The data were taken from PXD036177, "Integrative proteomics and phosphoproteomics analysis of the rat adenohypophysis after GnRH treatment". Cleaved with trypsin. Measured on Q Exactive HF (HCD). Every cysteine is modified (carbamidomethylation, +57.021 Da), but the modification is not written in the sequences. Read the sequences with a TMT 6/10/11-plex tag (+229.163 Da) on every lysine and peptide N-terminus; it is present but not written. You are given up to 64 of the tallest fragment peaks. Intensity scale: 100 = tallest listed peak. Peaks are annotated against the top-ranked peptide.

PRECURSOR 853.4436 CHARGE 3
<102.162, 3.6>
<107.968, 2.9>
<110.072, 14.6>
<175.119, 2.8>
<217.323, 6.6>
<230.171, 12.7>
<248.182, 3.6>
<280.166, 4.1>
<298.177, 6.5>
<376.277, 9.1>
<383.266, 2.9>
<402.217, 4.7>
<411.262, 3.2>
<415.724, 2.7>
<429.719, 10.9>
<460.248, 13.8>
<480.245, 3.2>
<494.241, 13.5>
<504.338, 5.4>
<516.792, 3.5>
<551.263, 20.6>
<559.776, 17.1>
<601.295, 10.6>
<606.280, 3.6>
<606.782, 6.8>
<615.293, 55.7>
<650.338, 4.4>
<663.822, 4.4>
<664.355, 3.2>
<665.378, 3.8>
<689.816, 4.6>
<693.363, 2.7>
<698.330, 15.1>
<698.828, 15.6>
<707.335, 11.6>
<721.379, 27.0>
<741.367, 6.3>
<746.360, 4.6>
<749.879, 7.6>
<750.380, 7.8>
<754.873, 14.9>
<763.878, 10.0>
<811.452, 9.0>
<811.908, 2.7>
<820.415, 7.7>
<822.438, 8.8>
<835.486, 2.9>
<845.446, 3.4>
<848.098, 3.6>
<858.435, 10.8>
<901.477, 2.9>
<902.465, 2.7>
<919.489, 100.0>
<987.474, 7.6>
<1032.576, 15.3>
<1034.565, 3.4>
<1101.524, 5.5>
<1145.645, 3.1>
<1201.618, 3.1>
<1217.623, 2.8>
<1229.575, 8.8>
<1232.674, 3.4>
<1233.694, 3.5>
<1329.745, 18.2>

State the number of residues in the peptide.
Residue count: 19.

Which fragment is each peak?
376.277,y_1 +K
504.338,y_2 +Q
822.438,y_5 +TGC
919.489,y_6 +P
460.248,y_6²⁺
1032.576,y_7 +L
516.792,y_7²⁺
1145.645,y_8 +L
1232.674,y_9 +S
1329.745,y_10 +P
665.378,y_10²⁺
402.217,b_2 +GD
650.338,b_4 +FT
721.379,b_5 +A
858.435,b_6 +H
429.719,b_6²⁺
987.474,b_7 +E
494.241,b_7²⁺
1101.524,b_8 +N
551.263,b_8²⁺
1229.575,b_9 +Q
615.293,b_9²⁺
663.822,b_10²⁺ +P
707.335,b_11²⁺ +S
763.878,b_12²⁺ +L
820.415,b_13²⁺ +L
901.477,y_6-H2O
902.465,y_6-NH3
606.280,b_9-H2O²⁺
606.782,b_9-NH3²⁺
698.330,b_11-H2O²⁺
698.828,b_11-NH3²⁺
754.873,b_12-H2O²⁺
811.908,b_13-NH3²⁺
280.166,internal PSL-H2O
298.177,internal PSL
411.262,internal PSLL
110.072,imm. H
230.171,whole tag

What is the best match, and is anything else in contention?
GDFTAHENQPSLLPTGCQK
Posterior probability: 99%

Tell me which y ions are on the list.
y1, y2, y5, y6, y7, y8, y9 and y10.

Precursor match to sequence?
Taking 853.4406 as the calculated m/z, the error equals +3.5 ppm.